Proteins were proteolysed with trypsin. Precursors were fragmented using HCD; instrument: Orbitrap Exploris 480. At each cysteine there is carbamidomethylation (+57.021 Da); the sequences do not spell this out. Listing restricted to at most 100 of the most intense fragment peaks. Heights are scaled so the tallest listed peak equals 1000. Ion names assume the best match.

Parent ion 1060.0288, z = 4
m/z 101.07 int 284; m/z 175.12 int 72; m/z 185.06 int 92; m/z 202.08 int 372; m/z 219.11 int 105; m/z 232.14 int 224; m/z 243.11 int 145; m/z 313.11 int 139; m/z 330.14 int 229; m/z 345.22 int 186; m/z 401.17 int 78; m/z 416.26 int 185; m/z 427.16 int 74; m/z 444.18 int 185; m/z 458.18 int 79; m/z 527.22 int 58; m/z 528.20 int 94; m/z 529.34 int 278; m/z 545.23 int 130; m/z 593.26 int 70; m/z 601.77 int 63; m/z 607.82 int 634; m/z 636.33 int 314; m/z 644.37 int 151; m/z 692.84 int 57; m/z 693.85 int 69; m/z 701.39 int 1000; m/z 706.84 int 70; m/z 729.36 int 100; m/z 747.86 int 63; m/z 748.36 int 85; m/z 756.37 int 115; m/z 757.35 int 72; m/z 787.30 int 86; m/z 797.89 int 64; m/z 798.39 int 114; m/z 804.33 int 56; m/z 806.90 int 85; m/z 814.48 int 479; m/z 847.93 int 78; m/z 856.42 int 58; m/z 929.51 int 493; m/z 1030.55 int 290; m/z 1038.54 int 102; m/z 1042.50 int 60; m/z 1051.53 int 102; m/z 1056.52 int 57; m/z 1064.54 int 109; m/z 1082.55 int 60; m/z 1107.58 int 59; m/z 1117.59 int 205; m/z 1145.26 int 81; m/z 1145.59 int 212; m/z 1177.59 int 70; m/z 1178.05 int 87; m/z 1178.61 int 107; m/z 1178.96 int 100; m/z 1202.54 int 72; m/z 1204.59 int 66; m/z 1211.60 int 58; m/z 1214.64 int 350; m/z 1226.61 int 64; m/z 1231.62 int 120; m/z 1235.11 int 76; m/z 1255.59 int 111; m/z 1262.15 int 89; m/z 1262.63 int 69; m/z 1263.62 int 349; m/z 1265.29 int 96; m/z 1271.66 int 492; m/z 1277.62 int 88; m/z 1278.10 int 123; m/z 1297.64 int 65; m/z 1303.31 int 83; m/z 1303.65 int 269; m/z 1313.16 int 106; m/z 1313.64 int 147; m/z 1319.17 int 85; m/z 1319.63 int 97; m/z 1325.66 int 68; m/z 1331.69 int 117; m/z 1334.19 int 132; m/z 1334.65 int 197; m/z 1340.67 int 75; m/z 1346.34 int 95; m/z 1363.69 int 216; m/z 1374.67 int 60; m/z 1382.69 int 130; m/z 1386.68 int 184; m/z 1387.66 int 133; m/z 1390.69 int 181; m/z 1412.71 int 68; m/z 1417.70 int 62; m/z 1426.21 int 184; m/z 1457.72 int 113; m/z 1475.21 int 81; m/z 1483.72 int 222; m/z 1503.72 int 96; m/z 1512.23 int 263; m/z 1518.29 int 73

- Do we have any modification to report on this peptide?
  None to report.

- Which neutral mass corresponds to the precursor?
  First m/z − 1.00728, then × 4: 4236.086 Da.

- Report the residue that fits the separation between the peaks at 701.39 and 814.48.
  They sit 113.09 apart, and that matches leucine or isoleucine (L/I) (residue mass 113.08).

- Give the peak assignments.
  - y1, 175.12
- y2, 232.14
- y3, 345.22
- y4, 416.26
- y5, 529.34
- y6, 644.37
- y7, 701.39
- y8, 814.48
- y9, 929.51
- y10, 1030.55
- y11, 1117.59
- y12, 1214.64
- y12^2+, 607.82
- y13, 1271.66
- y13^2+, 636.33
- y14, 1386.68
- y14^2+, 693.85
- y15, 1457.72
- y15^2+, 729.36
- y23^2+, 1177.59
- y24^2+, 1235.11
- y25^2+, 1263.62
- y26^2+, 1313.16
- y27^2+, 1363.69
- y30^2+, 1518.29
- y33^3+, 1145.26
- y35^3+, 1231.62
- y37^3+, 1303.31
- b2, 202.08
- b3, 330.14
- b4, 444.18
- b5, 545.23
- b7, 804.33
- b10, 1202.54
- b10^2+, 601.77
- b12^2+, 706.84
- b13^2+, 756.37
- b14^2+, 806.90
- b15^2+, 856.42
- b19^2+, 1056.52
- b23^2+, 1277.62
- b25^2+, 1390.69
- b26^2+, 1426.21
- b27^2+, 1483.72
- b28^2+, 1512.23
- y24-17^2+, 1226.61
- b2-17, 185.06
- b3-17, 313.11
- b4-17, 427.16
- b5-18, 527.22
- b5-17, 528.20
- b7-17, 787.30
- b10-17^2+, 593.26
- b13-17^2+, 747.86
- b14-18^2+, 797.89
- b14-17^2+, 798.39
- b26-17^2+, 1417.70
- b27-17^2+, 1475.21
- b28-17^2+, 1503.72
- internal-NQ, 243.11
- internal-VGDE, 401.17
- internal-DEVN, 458.18
- imm Q, 101.07
- b13-17^2+ M+1, 748.36
- y33^3+ M+1, 1145.59
- y37^3+ M+1, 1303.65

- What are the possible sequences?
  SNQNTCVNQRPLVTVGDEVNRGDILADGPSTDLGDLALGR 99%

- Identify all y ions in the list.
  y1, y2, y3, y4, y5, y6, y7, y8, y9, y10, y11, y12, y13, y14, y15, y23, y24, y25, y26, y27, y30, y33, y35 and y37.

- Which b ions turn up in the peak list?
  b2, b3, b4, b5, b7, b10, b12, b13, b14, b15, b19, b23, b25, b26, b27 and b28.